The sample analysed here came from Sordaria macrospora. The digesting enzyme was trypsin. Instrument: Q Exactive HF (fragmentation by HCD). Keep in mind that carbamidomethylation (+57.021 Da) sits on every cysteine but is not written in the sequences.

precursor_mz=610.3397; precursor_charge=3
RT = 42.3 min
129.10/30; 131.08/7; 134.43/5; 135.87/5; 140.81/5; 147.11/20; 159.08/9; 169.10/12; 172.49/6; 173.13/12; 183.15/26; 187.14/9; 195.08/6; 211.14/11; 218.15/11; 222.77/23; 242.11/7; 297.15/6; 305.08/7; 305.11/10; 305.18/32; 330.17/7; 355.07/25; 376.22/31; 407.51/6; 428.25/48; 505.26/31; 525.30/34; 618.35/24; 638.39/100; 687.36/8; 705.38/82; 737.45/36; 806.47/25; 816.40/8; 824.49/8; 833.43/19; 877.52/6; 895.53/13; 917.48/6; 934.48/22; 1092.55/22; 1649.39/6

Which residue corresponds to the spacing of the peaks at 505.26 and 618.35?
The observed gap, 113.09, agrees with the residue mass of leucine or isoleucine (L/I), 113.08.

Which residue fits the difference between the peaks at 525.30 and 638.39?
The separation is 113.09, consistent with leucine or isoleucine (L/I) at residue mass 113.08.

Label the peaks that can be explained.
147.11 = y1; 218.15 = y2; 305.18 = y3; 376.22 = y4; 505.26 = y5; 618.35 = y6; 705.38 = y7; 833.43 = y8; 934.48 = y9; 1092.55 = y11; 428.25 = b4; 525.30 = b5; 638.39 = b6; 737.45 = b7; 824.49 = b8; 895.53 = b9; 129.10 = y1-H2O; 687.36 = y7-H2O; 816.40 = y8-NH3; 169.10 = b2-NH3; 297.15 = b3-H2O; 806.47 = b8-H2O; 877.52 = b9-H2O; 131.08 = internal-SA-CO; 159.08 = internal-SA; 183.15 = internal-LP-CO; 211.14 = internal-LP; 330.17 = internal-SLE

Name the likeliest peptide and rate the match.
KGELPIVSATQSLEASAK, high